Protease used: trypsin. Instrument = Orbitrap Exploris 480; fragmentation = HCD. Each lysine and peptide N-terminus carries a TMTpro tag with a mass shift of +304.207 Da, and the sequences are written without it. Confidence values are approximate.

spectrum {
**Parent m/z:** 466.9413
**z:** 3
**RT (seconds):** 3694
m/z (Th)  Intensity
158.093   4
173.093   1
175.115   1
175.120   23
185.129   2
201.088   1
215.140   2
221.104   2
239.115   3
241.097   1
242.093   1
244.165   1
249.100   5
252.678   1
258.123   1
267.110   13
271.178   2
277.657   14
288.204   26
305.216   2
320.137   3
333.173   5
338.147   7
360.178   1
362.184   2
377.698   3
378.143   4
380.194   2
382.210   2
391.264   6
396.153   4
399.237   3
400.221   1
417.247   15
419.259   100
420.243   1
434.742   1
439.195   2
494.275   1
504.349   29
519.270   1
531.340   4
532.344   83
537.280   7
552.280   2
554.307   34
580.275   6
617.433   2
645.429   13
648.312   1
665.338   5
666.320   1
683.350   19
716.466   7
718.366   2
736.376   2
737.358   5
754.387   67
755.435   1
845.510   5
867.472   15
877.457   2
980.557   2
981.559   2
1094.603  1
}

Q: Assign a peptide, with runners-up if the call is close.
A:
#1 NIIAEHEIR (confidence 0.99)

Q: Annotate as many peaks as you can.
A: 158.093 is y1-NH3 | 173.093 is int. AE-CO | 175.120 is y1 | 185.129 is int. IA | 201.088 is int. AE | 239.115 is int. EH-CO | 249.100 is int. EH-H2O | 267.110 is int. EH | 271.178 is y2-NH3 | 277.657 is y4++ | 288.204 is y2 | 305.216 is tag ion | 320.137 is int. AEH-H2O | 333.173 is y5-H2O++ | 338.147 is int. AEH | 362.184 is int. HEI-H2O | 377.698 is y6++ | 378.143 is int. EHE-H2O | 380.194 is int. HEI | 391.264 is a1 | 396.153 is int. EHE | 399.237 is y3-H2O | 400.221 is y3-NH3 | 417.247 is y3 | 419.259 is b1 | 504.349 is a2 | 532.344 is b2 | 537.280 is y4-NH3 | 554.307 is y4 | 617.433 is a3 | 645.429 is b3 | 665.338 is y5-H2O | 666.320 is y5-NH3 | 683.350 is y5 | 716.466 is b4 | 736.376 is y6-H2O | 737.358 is y6-NH3 | 754.387 is y6 | 845.510 is b5 | 867.472 is y7 | 980.557 is y8 | 981.559 is y8 M+1

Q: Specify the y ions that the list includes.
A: y1, y2, y3, y4, y5, y6, y7 and y8.

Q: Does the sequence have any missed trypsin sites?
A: No missed sites.

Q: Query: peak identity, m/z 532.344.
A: It is b2 at m/z 532.344: the first 2 residues (NI), charge 1+.